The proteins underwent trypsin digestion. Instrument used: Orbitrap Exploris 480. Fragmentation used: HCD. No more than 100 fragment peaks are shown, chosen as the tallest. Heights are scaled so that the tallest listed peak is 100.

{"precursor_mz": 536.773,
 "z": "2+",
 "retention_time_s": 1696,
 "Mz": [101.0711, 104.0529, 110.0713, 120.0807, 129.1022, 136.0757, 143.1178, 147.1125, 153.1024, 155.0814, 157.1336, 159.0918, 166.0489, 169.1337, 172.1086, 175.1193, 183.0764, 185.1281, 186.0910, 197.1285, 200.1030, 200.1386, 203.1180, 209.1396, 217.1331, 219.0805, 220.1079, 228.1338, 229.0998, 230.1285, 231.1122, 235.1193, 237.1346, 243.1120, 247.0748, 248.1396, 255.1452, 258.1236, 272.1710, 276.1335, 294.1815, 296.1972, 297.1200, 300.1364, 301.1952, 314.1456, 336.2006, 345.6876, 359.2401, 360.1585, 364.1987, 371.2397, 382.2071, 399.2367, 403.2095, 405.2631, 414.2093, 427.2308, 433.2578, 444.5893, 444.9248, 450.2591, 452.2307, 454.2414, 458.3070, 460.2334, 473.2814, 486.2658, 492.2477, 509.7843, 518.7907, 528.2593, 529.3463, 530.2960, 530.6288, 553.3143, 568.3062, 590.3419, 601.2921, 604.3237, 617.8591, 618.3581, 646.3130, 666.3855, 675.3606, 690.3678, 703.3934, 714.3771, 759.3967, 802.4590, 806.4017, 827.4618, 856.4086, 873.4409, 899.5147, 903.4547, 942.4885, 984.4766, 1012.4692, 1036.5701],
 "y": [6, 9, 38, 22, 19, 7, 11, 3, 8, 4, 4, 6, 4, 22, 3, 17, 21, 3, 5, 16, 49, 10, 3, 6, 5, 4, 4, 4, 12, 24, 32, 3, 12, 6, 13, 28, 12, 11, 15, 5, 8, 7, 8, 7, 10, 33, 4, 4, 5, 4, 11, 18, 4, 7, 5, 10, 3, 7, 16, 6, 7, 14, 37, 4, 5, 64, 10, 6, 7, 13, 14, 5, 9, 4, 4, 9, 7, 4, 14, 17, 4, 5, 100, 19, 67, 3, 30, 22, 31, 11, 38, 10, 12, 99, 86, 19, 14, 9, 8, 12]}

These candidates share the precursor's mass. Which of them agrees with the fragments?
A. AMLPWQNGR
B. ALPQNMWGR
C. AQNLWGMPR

Pick C, AQNLWGMPR. Matched b and y fragment ions: 1 for A, 2 for B and 10 for C.

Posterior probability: 0.99
Assigned peaks:
- 175.1193: y1
- 272.1710: y2
- 403.2095: y3
- 460.2334: y4
- 646.3130: y5
- 759.3967: y6
- 873.4409: y7
- 200.1030: b2
- 314.1456: b3
- 427.2308: b4
- 255.1452: y2-NH3
- 856.4086: y7-NH3
- 984.4766: y8-NH3
- 183.0764: b2-NH3
- 297.1200: b3-NH3
- 172.1086: a2
- 399.2367: a4
- 528.2593: precursor-NH3++
- 101.0711: immonium Q
- 104.0529: immonium M
- 159.0918: immonium W
Apparently also in the isolation window: GIPMAMINAR (2+), giving y4 473.2814, y5 604.3237, y6 675.3606, y7 806.4017, y8 903.4547